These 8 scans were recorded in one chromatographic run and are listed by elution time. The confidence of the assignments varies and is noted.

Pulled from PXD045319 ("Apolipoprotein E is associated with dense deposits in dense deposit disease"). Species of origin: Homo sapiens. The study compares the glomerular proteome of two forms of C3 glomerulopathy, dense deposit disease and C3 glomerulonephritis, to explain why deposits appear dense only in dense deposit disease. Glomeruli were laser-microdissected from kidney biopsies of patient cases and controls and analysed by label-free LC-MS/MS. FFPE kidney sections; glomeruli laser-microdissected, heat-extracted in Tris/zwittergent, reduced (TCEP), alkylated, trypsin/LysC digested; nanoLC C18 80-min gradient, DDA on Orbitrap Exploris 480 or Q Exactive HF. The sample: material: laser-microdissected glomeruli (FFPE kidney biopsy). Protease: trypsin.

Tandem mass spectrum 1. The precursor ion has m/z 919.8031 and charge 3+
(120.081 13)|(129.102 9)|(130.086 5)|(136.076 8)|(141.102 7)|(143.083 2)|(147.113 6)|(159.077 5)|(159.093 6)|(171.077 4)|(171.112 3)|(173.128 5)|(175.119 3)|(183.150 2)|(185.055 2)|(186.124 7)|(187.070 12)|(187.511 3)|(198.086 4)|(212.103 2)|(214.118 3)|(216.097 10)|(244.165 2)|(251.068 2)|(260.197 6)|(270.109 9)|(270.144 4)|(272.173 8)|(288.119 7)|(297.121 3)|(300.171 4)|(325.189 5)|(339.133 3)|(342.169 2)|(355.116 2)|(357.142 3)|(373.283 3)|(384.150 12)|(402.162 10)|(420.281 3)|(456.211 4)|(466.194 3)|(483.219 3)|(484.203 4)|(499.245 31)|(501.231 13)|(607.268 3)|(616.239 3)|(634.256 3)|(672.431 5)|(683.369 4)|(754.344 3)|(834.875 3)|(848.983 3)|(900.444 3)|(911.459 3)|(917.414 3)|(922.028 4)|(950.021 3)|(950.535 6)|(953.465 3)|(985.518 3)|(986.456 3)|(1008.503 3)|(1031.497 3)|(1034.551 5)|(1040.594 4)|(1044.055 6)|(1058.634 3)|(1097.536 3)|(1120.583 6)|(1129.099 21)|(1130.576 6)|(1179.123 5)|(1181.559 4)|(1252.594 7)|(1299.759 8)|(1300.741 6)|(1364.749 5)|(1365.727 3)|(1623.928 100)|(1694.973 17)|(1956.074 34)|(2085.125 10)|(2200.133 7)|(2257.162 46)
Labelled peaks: 120.081: immonium F; 129.102: y1-18; 130.086: y1-17; 147.113: y1; 159.077: a2; 171.112: int GL; 186.124: int NV-28; 187.070: b2; 198.086: int TN-18; 212.103: int PN; 214.118: int NV; 216.097: int TN; 260.197: y2; 270.109: b3-18; 288.119: b3; 325.189: int PNI; 373.283: y3; 384.150: b4-18; 402.162: b4; 483.219: b5-18; 484.203: b5-17; 501.231: b5; 672.431: y6; 950.021: y17^2; 1034.551: y19-17^2; 1040.594: y9-17; 1120.583: y21-17^2; 1129.099: y21^2; 1299.759: y11; 1623.928: y14; 1694.973: y15; 1956.074: y18; 2085.125: y19; 2200.133: y20; 2257.162: y21
Peptide call: DATNVGDEGGFAPNILENK[Methyl]EGLELLK
Confidence: 0.65
Not ruled out: DATNVGDEGGFAPNILENKE[Methyl]GLELLK (0.20); something unlisted (0.15)
Positional isomers that this scan does not fully resolve.

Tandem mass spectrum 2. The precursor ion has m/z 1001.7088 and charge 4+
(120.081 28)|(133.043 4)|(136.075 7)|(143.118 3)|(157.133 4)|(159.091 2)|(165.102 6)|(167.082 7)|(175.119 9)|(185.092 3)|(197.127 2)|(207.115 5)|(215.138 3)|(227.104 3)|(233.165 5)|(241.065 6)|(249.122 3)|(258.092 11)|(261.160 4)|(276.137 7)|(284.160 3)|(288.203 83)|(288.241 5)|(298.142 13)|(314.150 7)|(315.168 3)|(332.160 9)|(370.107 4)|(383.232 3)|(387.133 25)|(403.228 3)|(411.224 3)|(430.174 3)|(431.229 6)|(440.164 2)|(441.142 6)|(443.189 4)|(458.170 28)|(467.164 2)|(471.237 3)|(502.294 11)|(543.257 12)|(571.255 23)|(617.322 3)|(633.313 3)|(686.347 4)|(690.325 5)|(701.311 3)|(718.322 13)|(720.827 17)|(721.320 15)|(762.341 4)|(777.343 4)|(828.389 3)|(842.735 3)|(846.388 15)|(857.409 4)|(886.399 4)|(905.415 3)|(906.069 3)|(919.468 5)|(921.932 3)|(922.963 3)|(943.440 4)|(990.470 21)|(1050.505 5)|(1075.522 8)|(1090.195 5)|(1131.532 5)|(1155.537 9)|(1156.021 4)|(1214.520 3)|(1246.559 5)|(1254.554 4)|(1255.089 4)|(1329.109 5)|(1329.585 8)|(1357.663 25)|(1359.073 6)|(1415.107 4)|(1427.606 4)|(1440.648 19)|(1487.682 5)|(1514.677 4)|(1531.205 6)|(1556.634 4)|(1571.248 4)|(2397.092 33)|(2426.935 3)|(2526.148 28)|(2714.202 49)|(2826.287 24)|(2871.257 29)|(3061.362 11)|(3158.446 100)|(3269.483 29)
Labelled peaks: 120.081: immonium F; 133.043: a1; 167.082: int PS-18; 175.119: y1; 185.092: int PS; 227.104: int PE; 233.165: int LF-28; 249.122: int TF; 258.092: b2; 261.160: int LF; 288.203: y2; 298.142: int PEA; 314.150: int PSF-18; 315.168: int NSI; 332.160: int PSF; 387.133: b3; 403.228: y3; 411.224: int PEAL; 430.174: a4; 440.164: b4-18; 458.170: b4; 502.294: y4; 543.257: a5; 571.255: b5; 617.322: y5; 686.347: int PEALFQ; 690.325: a6; 718.322: b6; 777.343: y6; 846.388: b7; 857.409: y14^2; 886.399: y22^3; 905.415: y23^3; 919.468: y7; 921.932: y15^2; 943.440: b8; 990.470: y16^2; 1050.505: y8; 1075.522: y18^2; 1155.537: y19^2; 1254.554: y21-18^2; 1329.109: y22^2; 1487.682: y25^2; 1531.205: y26^2; 2397.092: y20; 2526.148: y21; 2714.202: y23; 3061.362: y26; 3158.446: y27; 3269.483: y28-17
Peptide call: C[Carbamidomethyl]PEALFQPSFLGMESC[Carbamidomethyl]GIHETTFNSIMK[Methyl]C[Carbamidomethyl]DVDIR
Confidence: 0.90
Modified residues: carbamidomethylation on C1, carbamidomethylation on C16, methylation on K28 and carbamidomethylation on C29 | Elemental formula: C172H267N45O55S5 | Bond coverage: 25 of 33 | Order taken from the database: C1-P2, F10-L11, G17-I18, T21-I26

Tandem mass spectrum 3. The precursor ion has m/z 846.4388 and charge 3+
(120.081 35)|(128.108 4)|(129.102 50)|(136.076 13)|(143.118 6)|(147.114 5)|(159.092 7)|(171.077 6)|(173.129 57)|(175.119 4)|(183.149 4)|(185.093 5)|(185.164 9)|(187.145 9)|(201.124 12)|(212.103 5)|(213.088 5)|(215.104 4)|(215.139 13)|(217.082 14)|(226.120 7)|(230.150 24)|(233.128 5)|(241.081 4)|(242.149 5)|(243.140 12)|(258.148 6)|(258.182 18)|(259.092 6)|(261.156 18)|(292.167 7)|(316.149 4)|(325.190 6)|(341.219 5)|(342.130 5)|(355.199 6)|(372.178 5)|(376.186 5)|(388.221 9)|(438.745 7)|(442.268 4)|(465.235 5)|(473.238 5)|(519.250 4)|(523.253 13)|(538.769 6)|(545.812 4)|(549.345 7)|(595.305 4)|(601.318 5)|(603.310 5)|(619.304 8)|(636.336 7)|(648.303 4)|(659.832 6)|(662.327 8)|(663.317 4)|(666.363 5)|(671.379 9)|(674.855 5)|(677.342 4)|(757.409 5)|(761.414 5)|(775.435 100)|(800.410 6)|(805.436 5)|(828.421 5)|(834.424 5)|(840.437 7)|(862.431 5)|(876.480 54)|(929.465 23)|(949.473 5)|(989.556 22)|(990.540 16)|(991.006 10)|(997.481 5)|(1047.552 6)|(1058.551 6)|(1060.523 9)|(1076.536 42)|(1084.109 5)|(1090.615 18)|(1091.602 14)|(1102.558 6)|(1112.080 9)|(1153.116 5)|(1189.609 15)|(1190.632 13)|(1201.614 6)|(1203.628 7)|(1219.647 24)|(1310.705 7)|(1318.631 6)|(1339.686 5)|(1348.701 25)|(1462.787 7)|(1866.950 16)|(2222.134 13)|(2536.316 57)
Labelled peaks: 120.081: immonium F; 129.102: y1-18; 136.076: immonium Y; 147.114: y1; 187.145: int TL-28; 215.104: int DV; 215.139: int TL; 217.082: b2; 241.081: int EE-18; 259.092: int EE; 316.149: b3; 372.178: int IEE; 388.221: y6^2; 438.745: y7^2; 465.235: b8^2; 538.769: b9^2; 545.812: y9^2; 549.345: y4; 595.305: b10^2; 601.318: y10-18^2; 659.832: b11^2; 671.379: b6; 674.855: y11^2; 775.435: y6; 800.410: b7; 840.437: parent-18^3; 876.480: y7; 929.465: b8; 989.556: y8; 1076.536: b9; 1090.615: y9; 1102.558: y18-18^2; 1189.609: b10; 1219.647: y10; 1318.631: b11; 1348.701: y11; 1866.950: y15; 2222.134: y18
Peptide call: TDVNKIEEFLEETLTPEK[Methyl]YPK
Confidence: 0.25
Not ruled out: TDVNKIEEFLEETLTPEKYPK[Methyl] (0.05); something unlisted (0.70)
Positional isomers that this scan does not fully resolve.

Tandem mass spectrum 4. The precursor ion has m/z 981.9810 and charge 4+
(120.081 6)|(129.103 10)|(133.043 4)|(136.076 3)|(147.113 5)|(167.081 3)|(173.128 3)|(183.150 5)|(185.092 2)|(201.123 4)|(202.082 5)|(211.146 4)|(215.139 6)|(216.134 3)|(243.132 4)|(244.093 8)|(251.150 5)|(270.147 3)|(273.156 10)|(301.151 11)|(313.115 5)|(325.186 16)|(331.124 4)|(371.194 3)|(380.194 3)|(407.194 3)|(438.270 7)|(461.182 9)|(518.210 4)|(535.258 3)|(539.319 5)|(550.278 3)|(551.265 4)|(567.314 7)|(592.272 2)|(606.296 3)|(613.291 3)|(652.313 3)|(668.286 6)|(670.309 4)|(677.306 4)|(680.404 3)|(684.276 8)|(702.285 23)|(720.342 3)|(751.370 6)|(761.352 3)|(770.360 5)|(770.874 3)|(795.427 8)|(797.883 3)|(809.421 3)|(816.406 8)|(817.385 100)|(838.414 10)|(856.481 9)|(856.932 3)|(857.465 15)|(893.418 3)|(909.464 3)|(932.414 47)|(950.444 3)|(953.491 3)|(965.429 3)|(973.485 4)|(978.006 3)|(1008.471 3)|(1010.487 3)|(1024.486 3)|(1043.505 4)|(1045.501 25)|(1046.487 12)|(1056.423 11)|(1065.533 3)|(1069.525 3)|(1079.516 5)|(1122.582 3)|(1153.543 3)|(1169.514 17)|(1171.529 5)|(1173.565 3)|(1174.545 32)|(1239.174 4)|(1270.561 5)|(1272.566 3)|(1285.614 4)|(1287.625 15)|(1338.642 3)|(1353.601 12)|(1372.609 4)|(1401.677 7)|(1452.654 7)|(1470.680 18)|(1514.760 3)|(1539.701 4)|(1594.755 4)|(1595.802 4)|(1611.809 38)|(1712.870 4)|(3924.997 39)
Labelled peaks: 129.103: y1-18; 133.043: immonium C(cam); 147.113: y1; 167.081: int PS-18; 173.128: int TV-28; 183.150: int PL-28; 185.092: int PS; 201.123: int TV; 202.082: b3; 211.146: int PL; 215.139: int IT; 243.132: int LE; 244.093: int NE; 273.156: a4; 301.151: b4; 313.115: int NES-18; 325.186: int PLN; 331.124: int NES; 438.270: int PLNL; 461.182: b5; 518.210: b6; 535.258: y4; 567.314: int PLNLE; 606.296: y5; 652.313: int PSPPC[Carbamidomethyl]I; 680.404: int PLNLEI; 684.276: b8-18; 702.285: b8; 720.342: y6; 797.883: y14-17^2; 817.385: y7; 856.932: y15^2; 932.414: y8; 1045.501: y9; 1056.423: b11; 1069.525: y19-17^2; 1169.514: b12; 1174.545: y10; 1270.561: b13; 1287.625: y11; 1353.601: b14-18; 1401.677: y12; 1452.654: b15-18; 1470.680: b15; 1514.760: y13; 1539.701: b16-18; 1611.809: y14; 1712.870: y15
Peptide call: SGGVC[Carbamidomethyl]GPSPPC[Carbamidomethyl]ITTVSVNESLLTPLNLEIDPNAQ[Deamidated]C[Carbamidomethyl]VK
Confidence: 0.80
Not ruled out: something unlisted (0.20)

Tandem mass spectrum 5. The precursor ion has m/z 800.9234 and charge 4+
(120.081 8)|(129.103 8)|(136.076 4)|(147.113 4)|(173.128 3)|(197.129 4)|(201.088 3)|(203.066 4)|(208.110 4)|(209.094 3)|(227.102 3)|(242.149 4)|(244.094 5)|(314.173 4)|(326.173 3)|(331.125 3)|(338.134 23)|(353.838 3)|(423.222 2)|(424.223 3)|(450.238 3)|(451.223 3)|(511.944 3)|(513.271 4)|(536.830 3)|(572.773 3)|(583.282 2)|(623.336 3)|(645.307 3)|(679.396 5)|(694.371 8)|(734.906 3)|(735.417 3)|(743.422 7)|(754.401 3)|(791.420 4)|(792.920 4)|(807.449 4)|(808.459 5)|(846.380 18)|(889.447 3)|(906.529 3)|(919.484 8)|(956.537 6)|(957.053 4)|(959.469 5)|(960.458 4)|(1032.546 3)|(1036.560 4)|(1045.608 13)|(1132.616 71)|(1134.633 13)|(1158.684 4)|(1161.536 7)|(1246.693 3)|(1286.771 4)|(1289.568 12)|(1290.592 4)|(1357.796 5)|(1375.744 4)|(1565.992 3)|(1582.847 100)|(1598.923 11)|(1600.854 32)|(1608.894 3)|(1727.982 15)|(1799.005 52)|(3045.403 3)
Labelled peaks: 129.103: y1-18; 147.113: y1; 314.173: int IAE; 331.125: int SDQ; 645.307: b12^2; 679.396: y12^2; 734.906: y13-17^2; 743.422: y13^2; 846.380: b8; 956.537: y17^2; 959.469: b9; 1045.608: y9; 1158.684: y10; 1161.536: b11; 1286.771: y11; 1289.568: b12; 1357.796: y12; 1598.923: y14; 1727.982: y15; 1799.005: y16
Peptide call: KLEGDSTDLSDQIAELQAQIAELK[Methyl]MQLAK
Confidence: 0.30
Not ruled out: KLEGDSTDLSDQIAELQAQIAE[Methyl]LKMQLAK (0.10); something unlisted (0.60)
Positional isomers that this scan does not fully resolve.

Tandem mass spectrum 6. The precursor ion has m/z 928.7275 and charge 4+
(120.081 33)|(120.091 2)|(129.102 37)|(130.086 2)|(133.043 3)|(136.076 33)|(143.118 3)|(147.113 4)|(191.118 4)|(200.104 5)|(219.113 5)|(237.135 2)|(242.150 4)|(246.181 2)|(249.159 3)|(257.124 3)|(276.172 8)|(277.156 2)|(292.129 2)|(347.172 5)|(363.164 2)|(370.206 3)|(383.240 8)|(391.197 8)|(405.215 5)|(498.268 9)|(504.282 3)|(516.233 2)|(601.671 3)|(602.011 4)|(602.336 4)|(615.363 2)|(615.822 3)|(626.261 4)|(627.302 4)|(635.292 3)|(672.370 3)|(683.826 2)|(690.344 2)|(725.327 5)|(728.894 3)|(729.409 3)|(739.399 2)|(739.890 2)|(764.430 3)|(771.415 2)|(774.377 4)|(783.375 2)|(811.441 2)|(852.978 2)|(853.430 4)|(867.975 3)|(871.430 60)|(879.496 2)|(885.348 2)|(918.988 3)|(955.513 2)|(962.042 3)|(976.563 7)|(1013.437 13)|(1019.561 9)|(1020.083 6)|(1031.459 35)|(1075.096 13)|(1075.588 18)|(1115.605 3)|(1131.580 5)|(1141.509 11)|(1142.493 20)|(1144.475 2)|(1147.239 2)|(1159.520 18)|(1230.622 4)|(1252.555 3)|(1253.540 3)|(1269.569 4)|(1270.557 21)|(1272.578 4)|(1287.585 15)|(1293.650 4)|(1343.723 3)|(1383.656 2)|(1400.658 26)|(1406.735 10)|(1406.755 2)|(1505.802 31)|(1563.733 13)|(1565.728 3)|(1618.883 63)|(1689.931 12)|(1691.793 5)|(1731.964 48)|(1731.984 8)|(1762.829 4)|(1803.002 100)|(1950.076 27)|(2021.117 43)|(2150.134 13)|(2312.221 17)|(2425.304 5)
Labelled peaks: 120.081: immonium F; 129.102: y1-18; 130.086: y1-17; 133.043: immonium C(cam); 136.076: immonium Y; 147.113: y1; 191.118: int AF-28; 200.104: int AQ; 219.113: int AF; 237.135: int HV; 242.150: int LQ; 246.181: y2; 249.159: int YL-28; 257.124: int QQ; 276.172: b2; 277.156: int YL; 292.129: int QY; 347.172: int FAQ; 363.164: int AQY; 370.206: int LQQ; 383.240: y3; 391.197: b3; 405.215: int QYL; 498.268: y4; 504.282: b4; 516.233: y8^2; 601.671: b16^3; 602.011: b16^3+i; 627.302: y5; 635.292: y10-18^2; 690.344: b6; 725.327: int PFEDHV; 771.415: b20^3; 774.377: y6; 853.430: y7-18; 871.430: y7; 1013.437: y8-18; 1031.459: y8; 1075.096: b19^2; 1141.509: y9-18; 1142.493: y9-17; 1159.520: y9; 1269.569: y10-18; 1270.557: y10-17; 1287.585: y10; 1293.650: b11; 1383.656: y11-17; 1400.658: y11; 1406.735: b12; 1505.802: b13; 1563.733: y12; 1618.883: b14; 1691.793: y13; 1731.964: b15; 1762.829: y14; 1803.002: b16; 1950.076: b17; 2021.117: b18; 2312.221: b20; 2425.304: b21
Peptide call: FKDLGEENFK[Methyl]ALVLIAFAQYLQQC[Carbamidomethyl]PFEDHVK
Confidence: 0.65
Not ruled out: FKDLGEE[Methyl]NFKALVLIAFAQYLQQC[Carbamidomethyl]PFEDHVK (0.20); something unlisted (0.15)
Positional isomers that this scan does not fully resolve.

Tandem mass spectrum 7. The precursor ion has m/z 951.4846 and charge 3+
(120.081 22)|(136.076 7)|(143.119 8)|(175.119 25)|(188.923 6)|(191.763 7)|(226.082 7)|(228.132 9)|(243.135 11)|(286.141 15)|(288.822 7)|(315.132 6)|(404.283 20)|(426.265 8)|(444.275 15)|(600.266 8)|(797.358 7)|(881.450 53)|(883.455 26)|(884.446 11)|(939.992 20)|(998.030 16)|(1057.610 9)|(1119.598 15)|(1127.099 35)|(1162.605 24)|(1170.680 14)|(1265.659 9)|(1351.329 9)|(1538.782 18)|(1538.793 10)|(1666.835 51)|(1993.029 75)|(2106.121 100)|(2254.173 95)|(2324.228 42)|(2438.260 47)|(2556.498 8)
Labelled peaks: 120.081: immonium F; 136.076: immonium Y; 175.119: y1; 228.132: int LN; 243.135: int LE; 286.141: b3; 315.132: int ENA; 600.266: b6; 881.450: y7; 883.455: y14^2; 939.992: y15^2; 1119.598: y9-18; 1127.099: y18^2; 1162.605: y19^2; 1265.659: y10; 1538.782: y12; 1666.835: y13; 1993.029: y16; 2106.121: y17; 2324.228: y19; 2438.260: y20
Peptide call: GDLENAFLNLVQC[Carbamidomethyl]IQNK[Methyl]PLYFADR
Confidence: 0.85
Not ruled out: something unlisted (0.15)
Modified residues: carbamidomethylation on C13 and methylation on K17 | Elemental formula: C128H198N34O38S | Bond coverage: 13 of 23 | Order taken from the database: G1-L3, C13-I14, Q15-K17, P18-D23

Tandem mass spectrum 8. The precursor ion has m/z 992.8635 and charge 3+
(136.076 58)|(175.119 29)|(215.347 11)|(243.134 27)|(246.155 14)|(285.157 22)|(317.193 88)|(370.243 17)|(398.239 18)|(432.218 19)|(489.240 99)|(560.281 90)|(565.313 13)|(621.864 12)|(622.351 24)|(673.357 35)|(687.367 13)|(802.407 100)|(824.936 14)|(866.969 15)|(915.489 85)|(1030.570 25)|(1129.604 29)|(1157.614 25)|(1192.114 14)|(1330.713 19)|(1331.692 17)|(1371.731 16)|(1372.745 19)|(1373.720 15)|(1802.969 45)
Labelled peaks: 136.076: immonium Y; 175.119: y1; 243.134: int LE; 246.155: y2; 285.157: int GVGA; 317.193: y3; 370.243: a5; 398.239: b5; 432.218: y4; 489.240: y5; 560.281: y6; 673.357: y7; 802.407: y8; 915.489: y9; 1129.604: b12; 1157.614: y11; 1192.114: y22^2; 1371.731: b14; 1372.745: b14+i
Peptide call: IGVGAPVYMAAVLEYLTAEILELAGN[Deamidated]AAR
Confidence: 0.98
Modified residues: deamidation on N26 | Elemental formula: C135H218N32O41S | Bond coverage: 14 of 28 | Order taken from the database: I1-A5, P6-V7, Y8-V12, L13-E14, Y15-A18, E19-I20